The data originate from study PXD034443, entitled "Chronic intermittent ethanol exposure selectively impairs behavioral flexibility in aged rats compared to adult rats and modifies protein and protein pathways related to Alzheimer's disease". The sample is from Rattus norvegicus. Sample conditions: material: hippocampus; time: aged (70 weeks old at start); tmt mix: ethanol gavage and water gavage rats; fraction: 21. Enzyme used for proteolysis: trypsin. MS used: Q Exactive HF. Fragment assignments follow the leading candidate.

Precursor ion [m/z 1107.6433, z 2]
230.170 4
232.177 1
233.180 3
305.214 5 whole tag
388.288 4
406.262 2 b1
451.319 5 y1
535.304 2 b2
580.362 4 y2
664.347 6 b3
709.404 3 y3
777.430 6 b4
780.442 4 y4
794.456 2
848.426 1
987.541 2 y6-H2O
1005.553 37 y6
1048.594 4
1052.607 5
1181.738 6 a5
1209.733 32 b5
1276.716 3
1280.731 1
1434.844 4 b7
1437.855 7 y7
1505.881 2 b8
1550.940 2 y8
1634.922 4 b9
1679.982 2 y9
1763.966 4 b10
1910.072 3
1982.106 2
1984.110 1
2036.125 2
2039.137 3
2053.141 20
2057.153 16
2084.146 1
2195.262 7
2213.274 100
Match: [+304.2071]-TEELK[+304.2071]PQAEEK[+304.2071]
Estimated confidence: very high
Runners-up: n/a
Molecular formula: C79[13C]21H167N17[15N]6O31
Mass error: -0.2 ppm
Cleavages seen: 9 of 10
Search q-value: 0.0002
Protein match: G3BP stress granule assembly factor 2 (G3bp2, A0ABK0L449)
Measured neutral mass: 2213.272 Da
Residues whose order the peaks leave open: P6-Q7